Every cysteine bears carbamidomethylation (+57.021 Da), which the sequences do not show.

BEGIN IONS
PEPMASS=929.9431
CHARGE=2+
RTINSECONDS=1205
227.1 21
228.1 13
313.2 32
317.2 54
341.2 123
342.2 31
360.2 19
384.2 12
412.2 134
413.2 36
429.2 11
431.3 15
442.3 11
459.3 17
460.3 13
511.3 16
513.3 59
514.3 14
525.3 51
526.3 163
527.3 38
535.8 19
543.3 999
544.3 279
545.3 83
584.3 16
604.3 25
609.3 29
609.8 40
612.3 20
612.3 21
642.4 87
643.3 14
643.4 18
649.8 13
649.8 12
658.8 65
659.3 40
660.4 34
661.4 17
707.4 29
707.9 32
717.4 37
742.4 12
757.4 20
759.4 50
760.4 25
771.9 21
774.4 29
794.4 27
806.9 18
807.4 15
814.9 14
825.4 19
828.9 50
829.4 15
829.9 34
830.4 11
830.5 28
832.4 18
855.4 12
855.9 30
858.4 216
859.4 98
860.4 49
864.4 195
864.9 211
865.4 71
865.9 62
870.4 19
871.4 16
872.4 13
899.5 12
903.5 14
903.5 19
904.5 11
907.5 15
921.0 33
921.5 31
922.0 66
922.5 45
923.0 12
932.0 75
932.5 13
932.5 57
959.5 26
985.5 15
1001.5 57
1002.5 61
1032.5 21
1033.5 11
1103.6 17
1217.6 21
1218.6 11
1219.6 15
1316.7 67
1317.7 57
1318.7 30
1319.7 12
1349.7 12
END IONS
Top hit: VFNGGHM(ox)VPFDVPENAL
Confidence: 0.99
Close rivals: none in contention
Mass error: -0.2 ppm | Share of listed intensity explained: 51% | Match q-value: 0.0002 | Termini: one end was not made by the enzyme | Order taken from the database: V1-H6, P9-F10, P13-E14, N15-A16
Assigned peaks: y3 (317.2), y5 (543.3), y6 (642.4), y7 (757.4), y9 (1001.5), b6 (612.3), b7 (759.4), b8 (858.4), b11 (1217.6), b12 (1316.7), b16^2+ (864.4), y5-18 (525.3), y5-17 (526.3), a8 (830.5), p-18^2+ (921.0), y5-17 iso1 (527.3), y5 iso1 (544.3), y6 iso1 (643.3), b7 iso1 (760.4), b8 iso1 (859.4), b11 iso1 (1218.6), b12 iso1 (1317.7)

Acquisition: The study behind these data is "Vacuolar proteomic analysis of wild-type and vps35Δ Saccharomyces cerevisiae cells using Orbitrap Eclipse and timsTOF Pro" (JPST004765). Source species: Saccharomyces cerevisiae. Label-free proteomics of vacuoles isolated from wild-type and vps35Δ (retromer-deficient) Saccharomyces cerevisiae BY4741 cells harvested at stationary phase. The aim is to identify retromer cargoes that accumulate on vacuoles when retromer fails and that promote vacuolar membrane curvature linked to lipid droplet degradation. Vacuoles isolated from stationary-phase yeast cells; label-free LC-MS/MS acquired on Orbitrap Eclipse and timsTOF Pro for cross-validation. Recorded for this sample: strain: BY4741; material: isolated vacuoles; genotype: wild type; time: stationary phase. enzyme=trypsin. Low-resolution MS/MS; allow 0.5 m/z on fragment masses.